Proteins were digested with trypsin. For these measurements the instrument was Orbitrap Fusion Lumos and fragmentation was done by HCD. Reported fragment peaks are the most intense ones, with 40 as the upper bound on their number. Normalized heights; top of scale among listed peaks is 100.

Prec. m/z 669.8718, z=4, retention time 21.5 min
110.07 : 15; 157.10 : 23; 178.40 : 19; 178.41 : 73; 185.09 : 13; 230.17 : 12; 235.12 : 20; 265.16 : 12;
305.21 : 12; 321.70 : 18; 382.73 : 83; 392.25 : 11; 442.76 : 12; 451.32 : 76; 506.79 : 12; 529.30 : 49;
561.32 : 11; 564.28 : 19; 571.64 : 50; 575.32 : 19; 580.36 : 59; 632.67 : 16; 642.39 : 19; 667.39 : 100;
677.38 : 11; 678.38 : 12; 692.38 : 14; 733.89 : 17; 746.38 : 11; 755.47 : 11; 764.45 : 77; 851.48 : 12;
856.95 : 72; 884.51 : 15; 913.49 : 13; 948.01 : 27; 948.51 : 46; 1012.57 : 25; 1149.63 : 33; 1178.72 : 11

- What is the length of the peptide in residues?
  Its length is 18 residues.

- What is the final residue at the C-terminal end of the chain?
  It is lysine (K).

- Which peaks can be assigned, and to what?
  451.32 [y1 +K(tmtpro)]; 580.36 [y2 +E]; 667.39 [y3 +S]; 764.45 [y4 +P]; 382.73 [y4²⁺]; 851.48 [y5 +S]; 392.25 [b1 +(tmtpro)-S]; 529.30 [b2 +H]; 265.16 [b2²⁺]; 642.39 [b3 +I]; 321.70 [b3²⁺]; 755.47 [b4 +L]; 884.51 [b5 +E]; 442.76 [b5²⁺]; 1012.57 [b6 +Q]; 506.79 [b6²⁺]; 1149.63 [b7 +H]; 575.32 [b7²⁺]; 692.38 [b9²⁺ +PH]; 856.95 [b12²⁺ +TLD]; 571.64 [b12³⁺]; 913.49 [b13²⁺ +L]; 733.89 [b10-H2O²⁺]; 948.01 [b14-H2O²⁺]; 948.51 [b14-NH3²⁺]; 157.10 [SP-CO internal]; 185.09 [SP internal]; 235.12 [HP internal]; 564.28 [PHTLD internal]; 110.07 [immonium H]; 305.21 [tag ion]

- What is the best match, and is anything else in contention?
  (tmtpro)-SHILEQHPHTLDLSPSEK(tmtpro)
Estimated confidence: 99%

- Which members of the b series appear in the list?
  b1, b2, b3, b4, b5, b6, b7, b9, b12 and b13.

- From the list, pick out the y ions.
  y1, y2, y3, y4 and y5.

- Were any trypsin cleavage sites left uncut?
  The peptide contains none.